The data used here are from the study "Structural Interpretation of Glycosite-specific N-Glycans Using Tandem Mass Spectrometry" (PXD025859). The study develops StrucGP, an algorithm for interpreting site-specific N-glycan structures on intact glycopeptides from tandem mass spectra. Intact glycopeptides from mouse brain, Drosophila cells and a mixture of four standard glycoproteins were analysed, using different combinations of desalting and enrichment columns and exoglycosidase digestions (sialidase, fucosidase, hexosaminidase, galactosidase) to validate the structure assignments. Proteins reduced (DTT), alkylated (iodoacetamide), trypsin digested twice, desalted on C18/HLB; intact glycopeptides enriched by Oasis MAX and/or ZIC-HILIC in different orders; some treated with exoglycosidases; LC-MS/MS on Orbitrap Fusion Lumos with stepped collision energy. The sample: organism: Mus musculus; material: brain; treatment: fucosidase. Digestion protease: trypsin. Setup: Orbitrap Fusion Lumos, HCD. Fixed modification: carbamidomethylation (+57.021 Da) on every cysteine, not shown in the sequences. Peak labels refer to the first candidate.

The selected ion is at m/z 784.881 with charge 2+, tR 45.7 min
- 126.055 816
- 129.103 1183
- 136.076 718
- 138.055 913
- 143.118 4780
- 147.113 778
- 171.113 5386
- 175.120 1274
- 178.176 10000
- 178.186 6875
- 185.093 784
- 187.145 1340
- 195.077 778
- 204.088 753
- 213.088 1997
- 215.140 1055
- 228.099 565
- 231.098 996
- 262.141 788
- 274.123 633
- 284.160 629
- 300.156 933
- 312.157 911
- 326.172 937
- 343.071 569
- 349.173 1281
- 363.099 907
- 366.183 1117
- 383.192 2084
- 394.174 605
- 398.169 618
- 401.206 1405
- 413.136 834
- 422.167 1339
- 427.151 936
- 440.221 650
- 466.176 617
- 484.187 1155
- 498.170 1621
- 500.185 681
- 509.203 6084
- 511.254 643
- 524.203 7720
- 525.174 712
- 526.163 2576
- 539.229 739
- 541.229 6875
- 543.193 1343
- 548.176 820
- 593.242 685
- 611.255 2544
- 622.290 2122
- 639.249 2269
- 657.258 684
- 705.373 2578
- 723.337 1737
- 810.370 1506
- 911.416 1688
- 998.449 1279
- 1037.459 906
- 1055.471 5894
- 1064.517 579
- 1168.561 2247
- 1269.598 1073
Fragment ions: 147.113: y1 +K, 262.141: y2 +D, 349.173: y3 +S, 509.203: y4 +C, 622.290: y5 +I, 723.337: y6 +T, 810.370: y7 +S, 911.416: y8 +T, 998.449: y9 +S, 1055.471: y10 +G, 1168.561: y11 +L, 1269.598: y12 +T, 171.113: b2 +AV, 300.156: b3 +E, 401.206: b4 +T, 129.103: y1-H2O, 1037.459: y10-H2O, 383.192: b4-H2O, 143.118: a2, 363.099: internal CSD
Likeliest peptide: AVETLGSTSTICSDK - 0.99
Modifications: only the fixed ones
Calculated monoisotopic mass: 1567.7400 Da
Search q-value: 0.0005
Specificity: one end was not made by the enzyme
Order not fixed by the main ion series: A1-V2